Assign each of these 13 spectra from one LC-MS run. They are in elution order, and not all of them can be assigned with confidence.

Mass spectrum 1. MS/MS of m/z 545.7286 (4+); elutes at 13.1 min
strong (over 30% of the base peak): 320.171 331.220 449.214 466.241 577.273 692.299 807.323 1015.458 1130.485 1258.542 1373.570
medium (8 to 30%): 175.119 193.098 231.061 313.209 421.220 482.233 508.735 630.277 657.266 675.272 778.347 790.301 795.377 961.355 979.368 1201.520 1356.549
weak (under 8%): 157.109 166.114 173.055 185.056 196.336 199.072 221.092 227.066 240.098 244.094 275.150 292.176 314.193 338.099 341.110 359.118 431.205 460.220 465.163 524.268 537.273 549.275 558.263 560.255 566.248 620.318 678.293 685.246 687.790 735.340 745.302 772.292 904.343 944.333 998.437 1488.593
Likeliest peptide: RYEQDDN[+0.9840]GADGYGYEDRR
P(correct): 0.90
Modifications: deamidation on N7
Chemical formula: C89H126N28O37
Share of listed intensity explained: 82%
From protein: Uncharacterized protein (SMACR_02856, A0A8S8ZPR3)
Annotated peaks: 157.109 y1-H2O, 166.114 y2²⁺, 173.055 N[+0.9840]G internal, 175.119 y1, 193.098 GY-CO internal, 221.092 GY internal, 231.061 DD internal, 244.094 QD internal, 292.176 a2, 313.209 y2-H2O, 314.193 y2-NH3, 320.171 b2, 331.220 y2, 359.118 QDD internal, 421.220 a3, 431.205 b3-H2O, 449.214 b3, 465.163 GYED internal, 549.275 a4, 558.263 y4-NH3, 577.273 b4, 675.272 y17³⁺, 692.299 b5, 778.347 y6-NH3, 790.301 b6-NH3, 795.377 y6, 807.323 b6, 904.343 b7-H2O, 961.355 b8-H2O, 979.368 b8, 998.437 y8-NH3, 1015.458 y8, 1130.485 y9, 1201.520 y10, 1258.542 y11, 1356.549 y12-NH3, 1373.570 y12, 1488.593 y13

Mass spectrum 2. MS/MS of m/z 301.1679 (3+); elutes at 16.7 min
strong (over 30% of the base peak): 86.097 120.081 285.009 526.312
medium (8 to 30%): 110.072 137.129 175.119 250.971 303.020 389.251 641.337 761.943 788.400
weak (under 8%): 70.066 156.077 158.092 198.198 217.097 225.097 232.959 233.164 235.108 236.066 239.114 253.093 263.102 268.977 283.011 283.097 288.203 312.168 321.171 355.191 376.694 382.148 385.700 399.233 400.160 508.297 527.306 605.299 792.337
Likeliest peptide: IFDHTIR
P(correct): 0.99
Modifications: none
Chemical formula: C41H64N12O11
Share of listed intensity explained: 68%
Annotated peaks: 86.097 immonium L/I, 110.072 immonium H, 120.081 immonium F, 158.092 y1-NH3, 175.119 y1, 225.097 DH-CO internal, 233.164 a2, 235.108 FD-CO internal, 239.114 HT internal, 253.093 DH internal, 263.102 FD internal, 288.203 y2, 312.168 y5-H2O²⁺, 321.171 y5²⁺, 355.191 b6-H2O²⁺, 385.700 y6-H2O²⁺, 389.251 y3, 400.160 FDH internal, 508.297 y4-H2O, 526.312 y4, 641.337 y5, 788.400 y6

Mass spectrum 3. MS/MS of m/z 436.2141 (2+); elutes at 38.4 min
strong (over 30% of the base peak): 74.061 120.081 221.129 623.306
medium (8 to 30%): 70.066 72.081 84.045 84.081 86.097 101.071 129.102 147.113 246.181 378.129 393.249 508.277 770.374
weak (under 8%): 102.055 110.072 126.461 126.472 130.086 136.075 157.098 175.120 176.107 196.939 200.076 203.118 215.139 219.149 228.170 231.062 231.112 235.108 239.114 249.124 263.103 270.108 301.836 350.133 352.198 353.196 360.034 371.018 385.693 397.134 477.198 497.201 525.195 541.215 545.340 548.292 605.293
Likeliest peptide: TFDDFVK
P(correct): 0.99
Modifications: none
Chemical formula: C41H58N8O13
Share of listed intensity explained: 79%
From protein: Protein disulfide-isomerase (SMACR_00384, A0A8S8ZR77)
Annotated peaks: 72.081 immonium V, 74.061 a1, 84.081 immonium K-NH3, 120.081 immonium F, 129.102 y1-H2O, 130.086 y1-NH3, 147.113 y1, 221.129 a2, 228.170 y2-H2O, 231.062 DD internal, 231.112 b2-H2O, 235.108 FD-CO internal, 246.181 y2, 249.124 b2, 263.103 FD internal, 378.129 FDD internal, 385.693 y6²⁺, 393.249 y3, 477.198 DDFV internal, 508.277 y4, 525.195 FDDF internal, 605.293 y5-H2O, 623.306 y5, 770.374 y6

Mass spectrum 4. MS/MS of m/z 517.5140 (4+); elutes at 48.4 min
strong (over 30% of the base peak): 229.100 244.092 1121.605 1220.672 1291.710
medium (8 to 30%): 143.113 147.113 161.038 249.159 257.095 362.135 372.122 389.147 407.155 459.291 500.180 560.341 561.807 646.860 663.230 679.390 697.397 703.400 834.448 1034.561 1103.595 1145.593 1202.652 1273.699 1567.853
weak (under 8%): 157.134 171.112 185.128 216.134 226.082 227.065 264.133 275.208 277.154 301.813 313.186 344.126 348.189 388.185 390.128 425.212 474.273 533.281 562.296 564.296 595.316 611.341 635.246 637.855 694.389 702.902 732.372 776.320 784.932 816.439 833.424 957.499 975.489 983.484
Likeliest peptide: C[+57.0215]IDQ[-17.0265]YIAVSSLHHTPSKK
P(correct): 0.70
Annotated peaks: 147.113 y1, 157.134 IA-CO internal, 171.112 AV internal, 185.128 IA internal, 216.134 SK internal, 227.065 DQ[-17.0265] internal, 249.159 YI-CO internal, 275.208 y2, 277.154 YI internal, 313.186 PSK internal, 348.189 YIA internal, 388.185 Q[-17.0265]YI internal, 389.147 b3, 390.128 DQ[-17.0265]Y internal, 425.212 SSLH internal, 459.291 y4, 474.273 y8²⁺, 500.180 b4, 560.341 y5, 679.390 y6-H2O, 694.389 y13-NH3²⁺, 697.397 y6, 702.902 y13²⁺, 776.320 b6, 816.439 y7-H2O, 834.448 y7, 1103.595 y10-H2O, 1121.605 y10, 1202.652 y11-H2O, 1220.672 y11, 1273.699 y12-H2O, 1291.710 y12, 1567.853 y14

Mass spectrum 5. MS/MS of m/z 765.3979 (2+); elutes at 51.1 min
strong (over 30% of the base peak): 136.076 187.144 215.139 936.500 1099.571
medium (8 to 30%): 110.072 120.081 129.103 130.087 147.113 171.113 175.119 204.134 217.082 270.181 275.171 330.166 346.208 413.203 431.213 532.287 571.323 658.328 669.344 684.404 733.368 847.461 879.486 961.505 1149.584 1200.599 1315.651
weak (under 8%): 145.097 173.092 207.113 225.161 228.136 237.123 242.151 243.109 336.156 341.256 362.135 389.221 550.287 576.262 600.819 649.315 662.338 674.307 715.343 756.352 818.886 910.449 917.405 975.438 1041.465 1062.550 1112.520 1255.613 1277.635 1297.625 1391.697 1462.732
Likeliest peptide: TLDTYGPLHWAAGK
P(correct): 0.90
Modifications: none
Chemical formula: C71H104N18O20
Share of listed intensity explained: 65%
From protein: Beta-glucosidase cel3A (SMACR_04515, A0A8S8ZR20)
Annotated peaks: 110.072 immonium H, 129.103 y1-H2O, 130.087 y1-NH3, 136.076 immonium Y, 147.113 y1, 187.144 a2, 204.134 y2, 215.139 b2, 217.082 DT internal, 275.171 y3, 330.166 b3, 346.208 y4, 413.203 b4-H2O, 431.213 b4, 532.287 y5, 550.287 y10²⁺, 576.262 b5-H2O, 600.819 y11²⁺, 649.315 y12-H2O²⁺, 658.328 y12²⁺, 669.344 y6, 879.486 y8, 936.500 y9, 1099.571 y10, 1255.613 b11, 1297.625 y12-H2O, 1315.651 y12

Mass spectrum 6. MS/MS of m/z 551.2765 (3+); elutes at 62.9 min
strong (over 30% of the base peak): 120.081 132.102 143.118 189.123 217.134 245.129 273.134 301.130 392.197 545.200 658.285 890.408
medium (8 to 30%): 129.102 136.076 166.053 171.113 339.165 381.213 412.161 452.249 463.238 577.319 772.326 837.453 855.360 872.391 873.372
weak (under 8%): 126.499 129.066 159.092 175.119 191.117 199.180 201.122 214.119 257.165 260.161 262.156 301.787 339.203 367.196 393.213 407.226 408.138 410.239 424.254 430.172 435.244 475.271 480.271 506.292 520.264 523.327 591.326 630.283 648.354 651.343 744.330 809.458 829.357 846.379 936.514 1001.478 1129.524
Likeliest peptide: HYEDLNTKPFFAGL
P(correct): 0.99
Modifications: none
Chemical formula: C78H110N18O22
Share of listed intensity explained: 67%
From protein: Nucleoside diphosphate kinase (SMACR_04392, A0A8S8ZKY4)
Annotated peaks: 120.081 immonium F, 129.066 AG internal, 132.102 y1, 136.076 immonium Y, 171.113 y2-H2O, 189.123 y2, 217.134 PF-CO internal, 245.129 PF internal, 260.161 y3, 273.134 a2, 301.130 b2, 392.197 PFF internal, 407.226 y4, 408.138 YED internal, 412.161 b3-H2O, 430.172 b3, 463.238 PFFA internal, 545.200 b4, 651.343 y6, 658.285 b5, 744.330 a6, 772.326 b6, 855.360 b7-H2O, 873.372 b7, 1001.478 b8

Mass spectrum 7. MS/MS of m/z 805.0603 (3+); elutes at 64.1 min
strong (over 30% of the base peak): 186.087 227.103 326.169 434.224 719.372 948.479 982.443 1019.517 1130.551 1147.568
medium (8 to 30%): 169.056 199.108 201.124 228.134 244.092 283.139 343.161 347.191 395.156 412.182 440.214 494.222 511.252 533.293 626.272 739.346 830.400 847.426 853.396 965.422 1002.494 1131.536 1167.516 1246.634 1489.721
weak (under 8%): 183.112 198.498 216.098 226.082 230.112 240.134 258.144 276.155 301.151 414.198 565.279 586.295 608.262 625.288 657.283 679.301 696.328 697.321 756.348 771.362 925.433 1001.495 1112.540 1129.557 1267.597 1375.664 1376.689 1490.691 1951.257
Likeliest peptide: ANPEVNAN[+0.9840]LNEVQATQWVSAEK
P(correct): 0.60
Could also be: ANPEVN[+0.9840]ANLNEVQATQWVSAEK - 0.20; ANPEVNANLN[+0.9840]EVQATQWVSAEK - 0.15
Same sequence; the site is what is uncertain.
From protein: isopentenyl-diphosphate Delta-isomerase (SMACR_04800, A0A8S9A3L4)
Annotated peaks (top candidate): 186.087 b2, 199.108 PE-CO internal, 216.098 NE-CO internal, 226.082 NE-H2O internal, 227.103 PE internal, 228.134 LN internal, 230.112 TQ internal, 244.092 NE internal, 258.144 y2-H2O, 276.155 y2, 283.139 b3, 301.151 QAT internal, 326.169 PEV internal, 343.161 EVN internal, 347.191 y3, 395.156 b4-NH3, 412.182 b4, 414.198 EVNA internal, 434.224 y4, 440.214 NPEV internal, 494.222 b5-NH3, 511.252 b5, 533.293 y5, 565.279 y10-H2O²⁺, 608.262 b6-NH3, 625.288 b6, 626.272 PEVNAN[+0.9840] internal, 679.301 b7-NH3, 696.328 b7, 719.372 y6, 830.400 y7-NH3, 847.426 y7, 948.479 y8, 1001.495 y18²⁺, 1002.494 y9-NH3, 1019.517 y9, 1129.557 y10-H2O, 1130.551 y10-NH3, 1147.568 y10, 1167.516 b11, 1246.634 y11, 1375.664 y12, 1489.721 y13

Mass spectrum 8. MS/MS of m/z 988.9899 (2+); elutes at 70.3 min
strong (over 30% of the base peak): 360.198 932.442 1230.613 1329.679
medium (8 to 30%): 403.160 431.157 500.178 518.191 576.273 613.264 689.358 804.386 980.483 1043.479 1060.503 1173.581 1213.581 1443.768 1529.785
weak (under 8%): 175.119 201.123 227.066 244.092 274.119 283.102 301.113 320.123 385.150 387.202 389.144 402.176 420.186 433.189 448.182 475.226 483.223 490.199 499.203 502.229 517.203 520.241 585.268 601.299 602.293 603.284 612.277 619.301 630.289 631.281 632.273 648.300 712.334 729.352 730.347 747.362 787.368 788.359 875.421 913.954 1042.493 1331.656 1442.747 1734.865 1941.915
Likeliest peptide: QN[+0.9840]GFSLVGIQGADITDGQR
P(correct): 0.99
Modifications: deamidation on N2
Chemical formula: C83H133N25O31
Share of listed intensity explained: 79%
From protein: Fimbrin (SMACR_06170, A0A8S8ZRL9)
Annotated peaks: 175.119 y1, 201.123 SL internal, 227.066 b2-NH3, 244.092 b2, 283.102 b3-H2O, 301.113 b3, 320.123 N[+0.9840]GF internal, 360.198 y3, 420.186 a4, 431.157 b4-NH3, 448.182 b4, 475.226 y4, 517.203 b5-H2O, 518.191 b5-NH3, 576.273 y5, 630.289 b6-H2O, 648.300 b6, 689.358 y6, 729.352 b7-H2O, 730.347 b7-NH3, 747.362 b7, 787.368 b8-NH3, 804.386 b8, 875.421 y8, 932.442 y9, 980.483 precursor-NH3²⁺, 1042.493 y10-H2O, 1043.479 y10-NH3, 1060.503 y10, 1173.581 b12, 1213.581 y12-NH3, 1230.613 y12, 1329.679 y13, 1442.747 y14, 1529.785 y15

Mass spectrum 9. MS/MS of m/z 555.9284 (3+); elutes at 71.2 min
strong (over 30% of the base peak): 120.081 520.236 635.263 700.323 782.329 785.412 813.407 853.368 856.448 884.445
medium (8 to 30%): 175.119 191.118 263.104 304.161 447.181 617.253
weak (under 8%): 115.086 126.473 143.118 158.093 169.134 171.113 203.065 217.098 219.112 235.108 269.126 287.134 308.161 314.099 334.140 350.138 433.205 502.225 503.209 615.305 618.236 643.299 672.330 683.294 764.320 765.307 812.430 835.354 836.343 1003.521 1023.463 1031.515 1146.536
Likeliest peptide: C[+39.9949]FRPVGLAFDSEER
P(correct): 0.70
Annotated peaks: 120.081 immonium F, 143.118 GL-CO internal, 158.093 y1-NH3, 171.113 GL internal, 175.119 y1, 191.118 AF-CO internal, 203.065 DS internal, 219.112 AF internal, 235.108 FD-CO internal, 263.104 FD internal, 287.134 y2-NH3, 304.161 y2, 334.140 AFD internal, 433.205 y3, 447.181 b3, 502.225 y4-H2O, 503.209 y4-NH3, 520.236 y4, 615.305 a5, 617.253 y5-H2O, 618.236 y5-NH3, 635.263 y5, 643.299 b5, 672.330 a6, 683.294 b6-NH3, 700.323 b6, 764.320 y6-H2O, 765.307 y6-NH3, 782.329 y6, 785.412 a7, 813.407 b7, 835.354 y7-H2O, 836.343 y7-NH3, 853.368 y7, 856.448 a8, 884.445 b8, 1003.521 a9, 1031.515 b9, 1146.536 b10

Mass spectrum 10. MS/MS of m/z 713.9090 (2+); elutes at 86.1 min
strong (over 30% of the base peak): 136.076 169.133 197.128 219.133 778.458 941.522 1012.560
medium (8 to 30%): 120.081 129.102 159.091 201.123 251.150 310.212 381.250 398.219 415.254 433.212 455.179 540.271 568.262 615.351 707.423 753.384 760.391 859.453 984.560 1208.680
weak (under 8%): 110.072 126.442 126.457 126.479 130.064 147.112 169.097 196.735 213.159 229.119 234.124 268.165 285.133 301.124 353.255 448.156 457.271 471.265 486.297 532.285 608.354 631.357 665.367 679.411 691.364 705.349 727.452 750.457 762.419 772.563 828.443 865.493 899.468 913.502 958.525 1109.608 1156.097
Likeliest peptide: IHFPLVAYAPVIS
P(correct): 0.99
Modifications: none
Chemical formula: C71H107N15O16
Share of listed intensity explained: 73%
From protein: Tubulin alpha chain (SMACR_08161, A0A8S8ZBB6)
Annotated peaks: 110.072 immonium H, 120.081 immonium F, 136.076 immonium Y, 169.097 AP internal, 169.133 PV-CO internal, 197.128 PV internal, 201.123 y2-H2O, 213.159 LV internal, 219.133 y2, 251.150 b2, 268.165 APV internal, 285.133 HF internal, 310.212 PLV internal, 381.250 PLVA internal, 398.219 b3, 415.254 y4, 471.265 b8²⁺, 608.354 b5, 615.351 PLVAYA internal, 707.423 b6, 778.458 b7, 941.522 b8, 984.560 a9, 1012.560 b9, 1109.608 b10, 1208.680 b11

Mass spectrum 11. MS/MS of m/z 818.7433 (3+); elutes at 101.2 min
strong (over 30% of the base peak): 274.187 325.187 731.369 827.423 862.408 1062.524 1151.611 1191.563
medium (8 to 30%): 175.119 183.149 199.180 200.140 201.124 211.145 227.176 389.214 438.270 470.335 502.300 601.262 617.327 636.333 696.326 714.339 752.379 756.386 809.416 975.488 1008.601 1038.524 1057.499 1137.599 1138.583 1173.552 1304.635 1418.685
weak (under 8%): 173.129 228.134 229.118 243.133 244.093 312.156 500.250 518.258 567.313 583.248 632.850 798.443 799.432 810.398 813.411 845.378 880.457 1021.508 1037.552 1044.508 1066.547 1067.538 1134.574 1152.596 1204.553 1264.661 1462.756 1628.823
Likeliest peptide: VAAGQGDTIQDFIASNILEYAEK isolated at M+1
P(correct): 0.25
Could also be: VAAGQGDTIQ[+0.9840]DFIASNILEYAEK - 0.20; IEFNERPSSPTKPRTSMSSFR - 0.10
Annotated peaks (top candidate): 617.327 y11-NH3²⁺, 752.379 y6, 813.411 b9, 1066.547 y9, 1137.599 y10

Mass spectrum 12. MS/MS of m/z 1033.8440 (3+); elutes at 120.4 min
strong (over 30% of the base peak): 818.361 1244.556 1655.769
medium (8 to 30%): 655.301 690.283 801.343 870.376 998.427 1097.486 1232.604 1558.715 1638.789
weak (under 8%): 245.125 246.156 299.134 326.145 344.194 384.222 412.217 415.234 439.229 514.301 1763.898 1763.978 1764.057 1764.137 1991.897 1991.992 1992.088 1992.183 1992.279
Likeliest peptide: TDPNNLYPFVAVLPSGGIFVQYW[+31.9898]NEAR
P(correct): 0.40
Annotated peaks: 245.125 y4²⁺, 246.156 y2, 299.134 PSGG internal, 326.145 PNN internal, 344.194 PFV internal, 412.217 PSGGI internal, 415.234 PFVA internal, 439.229 PNNL internal, 514.301 PFVAV internal, 655.301 b6, 690.283 y5-NH3, 801.343 b7-NH3, 818.361 b7, 870.376 y6, 998.427 y7, 1097.486 y8, 1232.604 b11, 1244.556 y9, 1558.715 y13, 1655.769 y14

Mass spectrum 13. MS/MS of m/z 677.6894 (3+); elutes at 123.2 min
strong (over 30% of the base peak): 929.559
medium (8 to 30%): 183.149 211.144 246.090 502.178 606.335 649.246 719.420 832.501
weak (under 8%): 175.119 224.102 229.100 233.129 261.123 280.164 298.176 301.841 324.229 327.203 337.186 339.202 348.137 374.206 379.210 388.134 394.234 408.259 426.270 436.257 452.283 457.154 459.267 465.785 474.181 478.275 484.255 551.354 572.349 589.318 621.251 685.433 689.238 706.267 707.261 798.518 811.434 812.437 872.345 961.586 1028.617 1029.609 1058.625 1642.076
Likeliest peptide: C[+39.9949]IMNFGPSLVPLLQVGFR
P(correct): 0.70
Annotated peaks: 175.119 y1, 183.149 PL-CO internal, 211.144 PL internal, 229.100 a2, 246.090 MN internal, 280.164 PSL-H2O internal, 298.176 PSL internal, 324.229 PLL internal, 379.210 y3, 388.134 b3, 452.283 PLLQ internal, 474.181 a4, 478.275 y4, 502.178 b4, 551.354 PLLQV internal, 589.318 y5-NH3, 606.335 y5, 621.251 a5, 649.246 b5, 689.238 b6-NH3, 706.267 b6, 719.420 y6, 832.501 y7, 872.345 b8-H2O, 929.559 y8, 1028.617 y9

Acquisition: Sample source (organism): Sordaria macrospora. Recorded for this sample: strain: R19027 (wild type); genotype: wild type; genome: PRJNA391581; material: mycelium; time: 7 days; medium: BMM liquid medium; method: trypsin digestion, pH 8. Proteins were digested with trypsin.